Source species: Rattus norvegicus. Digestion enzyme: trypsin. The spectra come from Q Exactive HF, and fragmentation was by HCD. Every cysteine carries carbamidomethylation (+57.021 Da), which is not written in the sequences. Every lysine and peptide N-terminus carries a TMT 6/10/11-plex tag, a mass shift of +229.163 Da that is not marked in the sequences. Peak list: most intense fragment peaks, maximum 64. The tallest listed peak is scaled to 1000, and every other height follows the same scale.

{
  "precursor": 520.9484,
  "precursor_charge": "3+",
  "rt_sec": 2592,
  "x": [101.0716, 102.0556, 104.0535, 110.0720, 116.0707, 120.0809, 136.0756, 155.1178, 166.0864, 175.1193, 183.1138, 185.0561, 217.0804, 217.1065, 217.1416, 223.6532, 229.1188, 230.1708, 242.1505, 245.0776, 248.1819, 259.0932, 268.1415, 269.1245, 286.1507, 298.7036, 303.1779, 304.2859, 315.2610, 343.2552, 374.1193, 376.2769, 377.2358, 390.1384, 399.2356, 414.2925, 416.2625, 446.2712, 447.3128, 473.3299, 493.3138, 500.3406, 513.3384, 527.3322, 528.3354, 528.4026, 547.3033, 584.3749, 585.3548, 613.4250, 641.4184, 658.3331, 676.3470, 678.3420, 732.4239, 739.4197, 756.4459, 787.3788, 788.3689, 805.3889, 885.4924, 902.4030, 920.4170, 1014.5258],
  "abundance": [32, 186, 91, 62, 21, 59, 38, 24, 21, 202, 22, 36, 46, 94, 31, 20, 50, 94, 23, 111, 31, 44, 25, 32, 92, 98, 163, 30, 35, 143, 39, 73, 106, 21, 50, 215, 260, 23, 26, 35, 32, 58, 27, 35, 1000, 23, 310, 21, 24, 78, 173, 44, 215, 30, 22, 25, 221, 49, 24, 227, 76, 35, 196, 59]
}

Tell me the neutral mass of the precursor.
1559.823 Da [(m/z − 1.00728) × 3].

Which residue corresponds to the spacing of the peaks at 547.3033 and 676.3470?
The residue mass of glutamate (E) is 129.0426, which matches the gap of 129.0437.

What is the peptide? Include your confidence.
#1 LANIDEEMLQR (99%)

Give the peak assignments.
  101.07 imm. Q
  102.06 imm. E
  104.05 imm. M
  175.12 y1
  217.08 DE-CO internal
  229.12 ID internal
  230.17 whole tag
  242.15 LQ internal
  245.08 DE internal
  259.09 EE internal
  286.15 y2-NH3
  303.18 y2
  315.26 a1
  343.26 b1
  374.12 DEE internal
  399.24 y3-NH3
  414.29 b2
  416.26 y3
  500.34 a3
  528.34 b3
  547.30 y4
  613.43 a4
  641.42 b4
  658.33 y5-H2O
  676.35 y5
  739.42 b5-NH3
  756.45 b5
  787.38 y6-H2O
  788.37 y6-NH3
  805.39 y6
  885.49 b6
  902.40 y7-H2O
  920.42 y7
  1014.53 b7